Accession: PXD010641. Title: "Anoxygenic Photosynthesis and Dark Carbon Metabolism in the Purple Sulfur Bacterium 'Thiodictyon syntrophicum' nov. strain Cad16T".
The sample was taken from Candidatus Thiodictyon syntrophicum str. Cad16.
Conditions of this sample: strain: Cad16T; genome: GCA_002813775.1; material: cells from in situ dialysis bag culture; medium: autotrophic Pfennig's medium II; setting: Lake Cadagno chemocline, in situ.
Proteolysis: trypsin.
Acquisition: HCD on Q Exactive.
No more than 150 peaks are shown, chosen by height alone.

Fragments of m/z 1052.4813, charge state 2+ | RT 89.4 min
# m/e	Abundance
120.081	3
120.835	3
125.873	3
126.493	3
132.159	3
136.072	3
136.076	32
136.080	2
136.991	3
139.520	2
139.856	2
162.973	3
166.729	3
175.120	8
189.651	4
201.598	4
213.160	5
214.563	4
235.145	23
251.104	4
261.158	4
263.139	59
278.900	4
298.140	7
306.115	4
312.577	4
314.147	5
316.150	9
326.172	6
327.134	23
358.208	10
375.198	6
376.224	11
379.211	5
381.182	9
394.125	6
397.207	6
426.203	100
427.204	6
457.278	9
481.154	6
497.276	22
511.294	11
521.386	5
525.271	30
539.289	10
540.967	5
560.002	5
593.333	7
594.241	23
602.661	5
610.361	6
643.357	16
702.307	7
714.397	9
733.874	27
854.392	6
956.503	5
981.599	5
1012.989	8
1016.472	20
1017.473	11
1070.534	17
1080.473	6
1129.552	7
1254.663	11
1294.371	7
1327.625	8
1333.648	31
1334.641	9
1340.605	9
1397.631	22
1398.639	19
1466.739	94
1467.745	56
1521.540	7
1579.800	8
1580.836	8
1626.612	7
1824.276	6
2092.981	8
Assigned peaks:
imm(Y)	136.076
b_5	594.241
y_12	1397.631
y_12 iso1	1398.639
b_3	316.150
y_11	1340.605
y_1	175.120
y_6-CH4SO	702.307
y_10-CH4SO	1129.552
b_3-H2O	298.140
y_3	375.198
y_9	1080.473
imm(F)	120.081
Top hit: LSDYDIGFLSQVM(ox)EDAER
Confidence in the match: 90%
Molecular formula: C90H138N22O34S
Theoretical neutral mass: 2102.9467 Da
Error: +0.7 ppm
Backbone bonds with an ion: 7 of 17
Source protein: Uncharacterized protein (THSYN_18235, A0A2K8UAU0)
Residues: 39-56
Protein's organism: Candidatus Thiodictyon
Observed mass: 2102.948 Da
Further peaks fit a co-eluting peptide: VYYVLPDLANNQAWVGGPK, 2+, precursor 1052.55. Ions: b_2 263.139, y_4 358.208, b_3 426.203, y_5 457.278, b_4 525.271, y_6 643.357, y_7 714.397, y_10 1070.534, y_12 1254.663, y_14 1466.739